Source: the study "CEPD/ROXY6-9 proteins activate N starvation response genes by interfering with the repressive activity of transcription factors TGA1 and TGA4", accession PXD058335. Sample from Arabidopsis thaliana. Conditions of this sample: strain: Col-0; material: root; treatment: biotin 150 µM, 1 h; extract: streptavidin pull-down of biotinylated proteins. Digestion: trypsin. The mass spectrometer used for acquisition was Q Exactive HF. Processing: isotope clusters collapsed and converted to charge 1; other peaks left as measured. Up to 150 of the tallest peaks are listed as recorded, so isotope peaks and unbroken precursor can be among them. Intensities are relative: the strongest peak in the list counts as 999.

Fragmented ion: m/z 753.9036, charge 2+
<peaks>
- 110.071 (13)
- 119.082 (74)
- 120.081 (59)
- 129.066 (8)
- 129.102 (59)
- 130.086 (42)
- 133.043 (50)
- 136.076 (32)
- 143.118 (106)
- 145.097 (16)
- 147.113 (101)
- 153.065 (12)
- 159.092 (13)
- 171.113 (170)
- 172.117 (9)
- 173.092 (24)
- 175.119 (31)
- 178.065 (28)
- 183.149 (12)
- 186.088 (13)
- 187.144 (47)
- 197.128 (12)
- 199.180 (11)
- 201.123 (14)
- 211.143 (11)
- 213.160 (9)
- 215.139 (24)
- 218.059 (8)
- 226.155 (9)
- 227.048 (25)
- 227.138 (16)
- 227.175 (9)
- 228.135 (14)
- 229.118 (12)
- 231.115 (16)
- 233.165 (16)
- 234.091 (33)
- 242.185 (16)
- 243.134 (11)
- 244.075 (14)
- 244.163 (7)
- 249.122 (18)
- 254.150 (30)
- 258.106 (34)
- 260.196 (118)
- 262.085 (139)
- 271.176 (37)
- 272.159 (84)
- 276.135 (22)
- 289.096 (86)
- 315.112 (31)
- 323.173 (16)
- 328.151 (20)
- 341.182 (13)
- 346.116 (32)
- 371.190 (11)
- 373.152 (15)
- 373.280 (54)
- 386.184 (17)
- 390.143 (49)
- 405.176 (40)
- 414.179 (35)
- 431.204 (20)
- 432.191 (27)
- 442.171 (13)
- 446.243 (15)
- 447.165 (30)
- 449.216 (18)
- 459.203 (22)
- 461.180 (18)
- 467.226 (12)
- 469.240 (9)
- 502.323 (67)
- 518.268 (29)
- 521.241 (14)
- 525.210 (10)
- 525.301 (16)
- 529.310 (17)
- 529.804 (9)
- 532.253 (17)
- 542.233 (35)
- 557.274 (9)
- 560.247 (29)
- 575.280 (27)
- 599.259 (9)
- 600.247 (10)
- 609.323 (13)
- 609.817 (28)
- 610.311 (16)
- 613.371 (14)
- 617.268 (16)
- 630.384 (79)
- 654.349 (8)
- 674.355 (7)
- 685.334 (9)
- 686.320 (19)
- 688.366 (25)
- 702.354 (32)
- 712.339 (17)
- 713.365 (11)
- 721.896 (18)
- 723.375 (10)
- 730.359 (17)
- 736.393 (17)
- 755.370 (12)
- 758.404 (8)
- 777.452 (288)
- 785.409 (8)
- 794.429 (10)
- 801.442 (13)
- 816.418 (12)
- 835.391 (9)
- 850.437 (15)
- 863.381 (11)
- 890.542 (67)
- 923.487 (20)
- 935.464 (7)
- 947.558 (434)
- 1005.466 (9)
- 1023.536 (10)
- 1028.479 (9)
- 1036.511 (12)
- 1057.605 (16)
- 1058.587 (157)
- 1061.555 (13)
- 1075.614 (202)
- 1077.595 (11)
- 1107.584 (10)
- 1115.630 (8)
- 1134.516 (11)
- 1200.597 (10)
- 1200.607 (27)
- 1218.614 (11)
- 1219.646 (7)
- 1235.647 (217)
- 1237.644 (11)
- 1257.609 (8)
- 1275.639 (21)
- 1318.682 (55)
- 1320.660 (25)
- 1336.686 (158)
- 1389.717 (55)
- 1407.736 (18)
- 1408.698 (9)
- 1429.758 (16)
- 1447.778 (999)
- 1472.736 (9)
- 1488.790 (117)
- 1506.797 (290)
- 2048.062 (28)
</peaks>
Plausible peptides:
1. VATC(cam)QGIFQEILK	0.99
PTMs: carbamidomethylation on C4
Formula: C67H111N17O20S
Calculated mass: 1505.7912 Da
Intensity explained: 61%
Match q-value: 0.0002
Assigned peaks: 120.081 immonium F, 129.102 y(1)-H2O+, 130.086 y(1)-NH3+, 133.043 immonium C(cam), 143.118 a(2)+, 145.097 AT-CO internal, 147.113 y(1)+, 171.113 b(2)+, 172.117 b(2)+ isotope, 173.092 AT internal, 186.088 QG internal, 199.180 IL-CO internal, 215.139 EI-CO internal, 227.175 IL internal, 234.091 TC(cam)-CO internal, 242.185 y(2)-H2O+, 243.134 EI internal, 244.075 TC(cam)-H2O internal, 244.163 a(3)+, 254.150 b(3)-H2O+, 260.196 y(2)+, 262.085 TC(cam) internal, 272.159 b(3)+, 276.135 FQ internal, 289.096 C(cam)Q internal, 346.116 C(cam)QG internal, 371.190 QEI internal, 373.280 y(3)+, 390.143 TC(cam)Q internal, 405.176 FQE internal, 414.179 b(4)-H2O+, 432.191 b(4)+, 446.243 QGIF internal, 447.165 TC(cam)QG internal, 459.203 C(cam)QGI internal, 461.180 ATC(cam)Q internal, 502.323 y(4)+, 529.310 y(9)-H2O++, 529.804 y(9)-NH3++, 532.253 a(5)+, 542.233 b(5)-H2O+, 560.247 b(5)+, 599.259 b(6)-H2O+, 600.247 b(6)-NH3+, 609.323 y(10)-H2O++, 609.817 y(10)-NH3++, 617.268 b(6)+, 630.384 y(5)+, 712.339 b(7)-H2O+, 730.359 b(7)+, 777.452 y(6)+, 890.542 y(7)+, 947.558 y(8)+, 1005.466 b(9)+, 1057.605 y(9)-H2O+, 1058.587 y(9)-NH3+, 1075.614 y(9)+, 1134.516 b(10)+, 1218.614 y(10)-NH3+, 1235.647 y(10)+, 1318.682 y(11)-H2O+, 1336.686 y(11)+, 1389.717 y(12)-H2O+, 1407.736 y(12)+, 1506.797 precursor+